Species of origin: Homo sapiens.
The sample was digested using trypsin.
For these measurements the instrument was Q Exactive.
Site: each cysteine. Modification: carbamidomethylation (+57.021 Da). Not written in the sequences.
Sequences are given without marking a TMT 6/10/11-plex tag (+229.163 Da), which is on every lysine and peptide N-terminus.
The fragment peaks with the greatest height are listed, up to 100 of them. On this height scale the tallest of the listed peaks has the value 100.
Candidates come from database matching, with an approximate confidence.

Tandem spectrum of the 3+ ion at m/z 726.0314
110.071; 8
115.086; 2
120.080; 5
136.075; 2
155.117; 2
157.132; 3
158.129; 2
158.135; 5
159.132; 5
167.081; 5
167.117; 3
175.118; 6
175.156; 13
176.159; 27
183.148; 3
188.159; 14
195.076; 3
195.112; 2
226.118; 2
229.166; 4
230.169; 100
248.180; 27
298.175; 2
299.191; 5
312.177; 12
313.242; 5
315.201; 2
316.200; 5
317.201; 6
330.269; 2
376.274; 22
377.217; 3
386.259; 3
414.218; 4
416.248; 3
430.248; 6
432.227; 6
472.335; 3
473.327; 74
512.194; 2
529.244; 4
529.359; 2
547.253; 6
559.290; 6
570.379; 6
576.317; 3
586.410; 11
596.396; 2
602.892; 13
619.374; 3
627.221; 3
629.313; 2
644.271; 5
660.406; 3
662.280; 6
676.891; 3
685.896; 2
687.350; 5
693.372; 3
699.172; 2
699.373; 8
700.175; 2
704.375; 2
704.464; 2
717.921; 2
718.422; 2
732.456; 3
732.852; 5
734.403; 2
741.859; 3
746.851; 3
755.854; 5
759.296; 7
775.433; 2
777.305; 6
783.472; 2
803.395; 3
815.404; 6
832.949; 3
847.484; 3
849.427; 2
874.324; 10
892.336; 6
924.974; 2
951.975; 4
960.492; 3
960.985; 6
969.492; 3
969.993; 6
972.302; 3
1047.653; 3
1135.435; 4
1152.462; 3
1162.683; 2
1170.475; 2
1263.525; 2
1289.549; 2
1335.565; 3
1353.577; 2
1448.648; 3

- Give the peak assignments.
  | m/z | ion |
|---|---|
| 376.274 | y1 |
| 473.327 | y2 |
| 586.410 | y3 |
| 472.335 | y4++ |
| 529.359 | y5++ |
| 602.892 | y6++ |
| 660.406 | y7++ |
| 717.921 | y8++ |
| 775.433 | y9++ |
| 832.949 | y10++ |
| 512.194 | b2 |
| 627.221 | b3 |
| 972.302 | b6 |
| 414.218 | b2-H3PO4 |
| 529.244 | b3-H3PO4 |
| 644.271 | b4-H3PO4 |
| 759.296 | b5-H3PO4 |
| 874.324 | b6-H3PO4 |
| 1135.435 | b8-H3PO4 |
| 746.851 | b9-H3PO4++ |
| 803.395 | b10-H3PO4++ |
| 693.372 | parent-H3PO4+++ |
| 619.374 | internal FNK |
| 732.456 | internal FNKL |
| 734.403 | internal DFNK |
| 120.080 | Imm-F |
| 230.169 | tag ion |
| 718.422 | y8++ iso1 |

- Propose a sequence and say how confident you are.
    S[Phospho]DDDDDFNKLPK (0.99)